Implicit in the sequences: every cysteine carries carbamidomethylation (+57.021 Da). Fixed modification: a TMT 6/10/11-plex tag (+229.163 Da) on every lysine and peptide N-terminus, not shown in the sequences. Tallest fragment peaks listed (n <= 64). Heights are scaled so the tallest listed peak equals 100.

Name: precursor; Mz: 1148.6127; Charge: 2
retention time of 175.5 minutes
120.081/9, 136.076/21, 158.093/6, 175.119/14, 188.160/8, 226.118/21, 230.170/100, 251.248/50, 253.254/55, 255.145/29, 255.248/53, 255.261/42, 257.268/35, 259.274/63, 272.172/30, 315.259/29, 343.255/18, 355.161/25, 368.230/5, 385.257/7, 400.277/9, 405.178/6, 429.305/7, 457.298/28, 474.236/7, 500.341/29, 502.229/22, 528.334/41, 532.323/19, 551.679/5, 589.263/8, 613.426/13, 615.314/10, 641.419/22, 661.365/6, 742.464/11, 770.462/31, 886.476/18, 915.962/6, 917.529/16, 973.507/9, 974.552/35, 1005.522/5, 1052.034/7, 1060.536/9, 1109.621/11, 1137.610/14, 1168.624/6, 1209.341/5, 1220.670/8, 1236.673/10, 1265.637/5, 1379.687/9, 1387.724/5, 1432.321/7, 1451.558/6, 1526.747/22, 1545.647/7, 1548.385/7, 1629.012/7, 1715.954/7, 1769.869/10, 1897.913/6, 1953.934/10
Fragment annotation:
* 230.170 = cleaved tag
* 528.334 = b4
* 974.552 = b8
* 770.462 = b6
* 272.172 = y2
* 315.259 = a1
* 255.145 = y2-NH3
* 500.341 = a4
* 457.298 = b3
* 355.161 = internal-PQE
* 641.419 = b5
* 502.229 = internal-PQEF
* 1526.747 = y13
* 136.076 = immonium Y
* 226.118 = internal-PQ
* 532.323 = y4
* 886.476 = y7
* 343.255 = b1
* 917.529 = b7
* 1137.610 = b9
* 175.119 = y1
* 613.426 = a5
* 1109.621 = a9
* 742.464 = a6
* 615.314 = internal-PQEFI
* 1236.673 = b10
* 1379.687 = y12
* 1060.536 = y9
* 120.081 = immonium F
* 973.507 = y8
* 400.277 = b2
* 385.257 = y3
* 429.305 = a3
* 661.365 = y5
* 158.093 = y1-NH3
* 405.178 = internal-QEF
* 368.230 = y3-NH3
Likeliest peptide: LGGALEFGYVSSPQEFIPR
Confidence: 0.99
Modifications: only the fixed ones
Calculated mass: 2295.2102 Da
Intensity explained: 62%
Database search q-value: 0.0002
Protein's organism: Mytilus galloprovincialis
Precursor neutral mass: 2295.211 Da
Stretches of unproven order: P13-Q14

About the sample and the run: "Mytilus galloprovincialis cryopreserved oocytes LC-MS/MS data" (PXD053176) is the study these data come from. This sample is of Mytilus galloprovincialis origin. The proteins underwent trypsin digestion. Data were collected on LTQ Orbitrap Elite.